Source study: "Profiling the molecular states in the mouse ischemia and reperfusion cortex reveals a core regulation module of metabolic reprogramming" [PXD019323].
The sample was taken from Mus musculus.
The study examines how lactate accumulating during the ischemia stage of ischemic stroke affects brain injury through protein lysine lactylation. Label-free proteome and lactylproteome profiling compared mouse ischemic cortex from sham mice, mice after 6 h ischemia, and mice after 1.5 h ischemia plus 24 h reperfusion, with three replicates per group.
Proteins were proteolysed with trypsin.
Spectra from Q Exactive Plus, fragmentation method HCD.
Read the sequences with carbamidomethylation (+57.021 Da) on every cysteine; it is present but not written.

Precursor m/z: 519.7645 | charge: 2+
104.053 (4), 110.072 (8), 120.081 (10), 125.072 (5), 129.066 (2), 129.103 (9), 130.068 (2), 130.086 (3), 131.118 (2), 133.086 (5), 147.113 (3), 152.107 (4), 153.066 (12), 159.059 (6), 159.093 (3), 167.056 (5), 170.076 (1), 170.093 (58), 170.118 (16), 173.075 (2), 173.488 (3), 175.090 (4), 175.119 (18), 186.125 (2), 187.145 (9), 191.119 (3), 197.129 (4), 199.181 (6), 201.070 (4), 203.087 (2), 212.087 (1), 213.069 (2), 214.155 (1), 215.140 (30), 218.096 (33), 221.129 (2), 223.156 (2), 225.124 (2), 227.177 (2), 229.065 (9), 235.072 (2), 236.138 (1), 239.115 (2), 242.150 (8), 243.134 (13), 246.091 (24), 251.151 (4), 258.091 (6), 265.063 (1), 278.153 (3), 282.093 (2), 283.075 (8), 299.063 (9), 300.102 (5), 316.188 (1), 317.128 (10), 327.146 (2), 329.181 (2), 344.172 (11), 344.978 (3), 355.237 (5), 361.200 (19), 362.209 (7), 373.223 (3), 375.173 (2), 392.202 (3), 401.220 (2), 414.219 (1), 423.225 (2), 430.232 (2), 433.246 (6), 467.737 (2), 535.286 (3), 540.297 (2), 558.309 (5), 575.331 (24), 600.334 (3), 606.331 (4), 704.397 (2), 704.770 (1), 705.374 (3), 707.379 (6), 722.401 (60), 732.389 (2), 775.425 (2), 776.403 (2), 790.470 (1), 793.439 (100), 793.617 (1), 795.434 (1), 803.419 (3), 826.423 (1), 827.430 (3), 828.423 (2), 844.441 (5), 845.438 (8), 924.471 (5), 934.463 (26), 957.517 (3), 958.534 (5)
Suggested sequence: NMAFK[+86.0368]WR 90%
Modified residues: hydroxyisobutyrylation on K5
Intensity explained: 49%
Backbone bonds with an ion: 6 of 6
Source protein: Cytochrome b-c1 complex subunit Rieske, mitochondrial (Uqcrfs1, Q9CR68)
Taxon: Mus musculus
Observed mass: 1037.514 Da
Residues the ladder does not order: none
Annotated peaks: 104.05 [M immonium] | 120.08 [F immonium] | 159.09 [W immonium] | 175.09 [MA-CO internal] | 175.12 [y1] | 203.09 [MA internal] | 218.10 [a2] | 229.07 [b2-NH3] | 246.09 [b2] | 300.10 [b3-NH3] | 317.13 [b3] | 344.17 [y2-NH3] | 361.20 [y2] | 362.21 [FK[+86.0368] internal] | 373.22 [K[+86.0368]W-CO internal] | 401.22 [K[+86.0368]W internal] | 433.25 [AFK[+86.0368] internal] | 558.31 [y3-NH3] | 575.33 [y3] | 705.37 [y4-NH3] | 722.40 [y4] | 776.40 [y5-NH3] | 793.44 [y5] | 924.47 [y6]